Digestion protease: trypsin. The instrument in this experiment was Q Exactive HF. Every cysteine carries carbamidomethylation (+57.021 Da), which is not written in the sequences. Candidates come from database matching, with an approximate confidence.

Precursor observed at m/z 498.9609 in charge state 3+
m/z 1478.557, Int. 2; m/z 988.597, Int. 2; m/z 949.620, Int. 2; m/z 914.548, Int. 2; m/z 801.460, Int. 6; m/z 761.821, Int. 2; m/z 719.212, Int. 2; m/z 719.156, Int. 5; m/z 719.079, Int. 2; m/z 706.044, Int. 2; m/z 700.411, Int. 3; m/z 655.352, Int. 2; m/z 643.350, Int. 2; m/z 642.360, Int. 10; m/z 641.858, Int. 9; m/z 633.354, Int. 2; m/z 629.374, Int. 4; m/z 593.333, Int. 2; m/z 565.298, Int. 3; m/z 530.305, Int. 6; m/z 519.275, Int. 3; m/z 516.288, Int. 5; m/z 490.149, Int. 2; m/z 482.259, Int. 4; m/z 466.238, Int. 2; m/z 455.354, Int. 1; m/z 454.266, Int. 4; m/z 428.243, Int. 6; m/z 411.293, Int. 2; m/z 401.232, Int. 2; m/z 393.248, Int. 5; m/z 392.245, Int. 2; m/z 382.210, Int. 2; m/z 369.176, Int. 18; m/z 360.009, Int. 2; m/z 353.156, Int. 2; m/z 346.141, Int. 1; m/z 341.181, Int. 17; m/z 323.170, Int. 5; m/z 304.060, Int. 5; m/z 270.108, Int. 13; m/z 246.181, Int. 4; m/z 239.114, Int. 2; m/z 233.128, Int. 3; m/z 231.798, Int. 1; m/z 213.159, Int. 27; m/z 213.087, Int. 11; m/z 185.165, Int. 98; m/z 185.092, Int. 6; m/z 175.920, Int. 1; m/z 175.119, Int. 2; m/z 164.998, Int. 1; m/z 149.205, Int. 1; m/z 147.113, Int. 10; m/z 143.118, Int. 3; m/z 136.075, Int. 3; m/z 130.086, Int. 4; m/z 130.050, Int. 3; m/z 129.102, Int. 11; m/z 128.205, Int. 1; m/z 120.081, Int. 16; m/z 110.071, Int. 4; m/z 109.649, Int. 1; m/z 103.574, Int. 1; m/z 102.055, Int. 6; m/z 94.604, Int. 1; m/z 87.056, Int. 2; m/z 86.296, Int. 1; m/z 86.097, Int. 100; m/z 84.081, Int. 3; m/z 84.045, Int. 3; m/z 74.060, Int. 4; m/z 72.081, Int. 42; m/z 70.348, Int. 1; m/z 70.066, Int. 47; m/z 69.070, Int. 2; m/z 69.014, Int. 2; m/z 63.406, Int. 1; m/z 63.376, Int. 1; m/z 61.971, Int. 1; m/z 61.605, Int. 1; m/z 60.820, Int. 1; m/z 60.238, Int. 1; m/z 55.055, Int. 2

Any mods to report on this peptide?
Negative.

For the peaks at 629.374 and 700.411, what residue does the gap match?
The spacing comes out at 71.037. That corresponds to alanine (A), residue mass 71.037.

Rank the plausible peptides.
VIPDGVLTAVHFVK
Reliability: 0.99

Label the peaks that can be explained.
147.113: y1 | 74.060: y1 2+ | 246.181: y2 | 393.248: y3 | 530.305: y4 | 629.374: y5 | 700.411: y6 | 801.460: y7 | 401.232: y7 2+ | 914.548: y8 | 593.333: y11 2+ | 641.858: y12 2+ | 428.243: y12 3+ | 213.159: b2 | 482.259: b5 | 129.102: y1-H2O | 130.086: y1-NH3 | 185.165: a2 | 454.266: a5 | 185.092: PD-CO internal | 213.087: PD internal | 270.108: PDG internal | 369.176: PDGV internal | 70.066: imm(P) | 72.081: imm(V) | 84.081: imm(K-NH3) | 86.097: imm(L/I) | 110.071: imm(H) | 120.081: imm(F) | 642.360: y12 2+ iso1